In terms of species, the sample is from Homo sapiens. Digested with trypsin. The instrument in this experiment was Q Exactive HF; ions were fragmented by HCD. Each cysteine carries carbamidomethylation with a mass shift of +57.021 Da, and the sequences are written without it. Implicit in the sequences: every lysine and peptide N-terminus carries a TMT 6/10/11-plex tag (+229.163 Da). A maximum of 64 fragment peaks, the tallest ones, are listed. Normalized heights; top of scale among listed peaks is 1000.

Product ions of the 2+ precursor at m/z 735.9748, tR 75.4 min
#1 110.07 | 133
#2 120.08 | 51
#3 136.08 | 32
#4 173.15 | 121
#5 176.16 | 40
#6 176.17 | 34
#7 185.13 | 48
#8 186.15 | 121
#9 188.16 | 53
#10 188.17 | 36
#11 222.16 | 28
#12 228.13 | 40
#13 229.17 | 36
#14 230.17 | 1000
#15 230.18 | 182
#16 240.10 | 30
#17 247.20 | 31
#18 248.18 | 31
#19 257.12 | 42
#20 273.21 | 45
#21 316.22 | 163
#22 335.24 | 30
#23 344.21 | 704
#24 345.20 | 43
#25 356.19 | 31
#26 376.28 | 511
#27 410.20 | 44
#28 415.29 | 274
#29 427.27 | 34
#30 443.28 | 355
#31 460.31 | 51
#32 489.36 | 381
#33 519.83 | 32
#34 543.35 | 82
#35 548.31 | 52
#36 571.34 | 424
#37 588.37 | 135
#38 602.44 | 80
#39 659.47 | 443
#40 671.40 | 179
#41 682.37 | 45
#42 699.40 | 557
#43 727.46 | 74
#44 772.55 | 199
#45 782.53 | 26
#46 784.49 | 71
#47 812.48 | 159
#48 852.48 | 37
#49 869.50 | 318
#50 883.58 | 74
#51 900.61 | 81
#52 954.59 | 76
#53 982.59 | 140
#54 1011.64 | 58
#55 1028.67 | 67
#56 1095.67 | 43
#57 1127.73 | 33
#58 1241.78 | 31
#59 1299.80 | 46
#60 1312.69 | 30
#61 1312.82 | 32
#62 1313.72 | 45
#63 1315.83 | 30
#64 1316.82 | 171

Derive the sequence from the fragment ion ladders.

Precursor m/z = 735.9748, charge = 2+, neutral mass = 1469.935 Da.

Start at 19.018 (water plus a proton) and follow the y series from the C-terminus:
y1 376.28: +357.26 = K(+229.16)
y2 489.36: +113.08 = L/I
y3 602.44: +113.08 = L/I
y4 659.47: +57.03 = G
y5 772.55: +113.08 = L/I
y6 900.61: +128.06 = Q
y7 1028.67: +128.06 = Q
y8 1127.73: +99.06 = V
From the last y ion to the whole peptide (MH+): 343.21 = N with the terminal +229.16

From a start of one proton (1.007), the b ions read from the N-terminal end:
b1 344.21: +343.20 = N with the terminal +229.16
b2 443.28: +99.07 = V
b3 571.34: +128.06 = Q
b4 699.40: +128.06 = Q
b5 812.48: +113.08 = L/I
b6 869.50: +57.02 = G
b7 982.59: +113.09 = L/I
b8 1095.67: +113.08 = L/I
Delta (MH+ - H2O - last b): 357.26 = K(+229.16)

NVQQIGILK matches; calculated mass 1469.934 Da. The steps do not tell L from I, so the letters chosen there are not shown by the ladders.

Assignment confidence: 0.99
Fragment annotation:
228.13	internal-VQ
230.17	whole tag
257.12	internal-QQ
316.22	a1
344.21	b1
356.19	internal-VQQ
376.28	y1
415.29	a2
443.28	b2
489.36	y2
543.35	a3
571.34	b3
602.44	y3
659.47	y4
671.40	a4
682.37	b4-17
699.40	b4
727.46	prec-17^2+
772.55	y5
784.49	a5
812.48	b5
852.48	b6-17
869.50	b6
883.58	y6-17
900.61	y6
954.59	a7
982.59	b7
1011.64	y7-17
1028.67	y7
1095.67	b8
1127.73	y8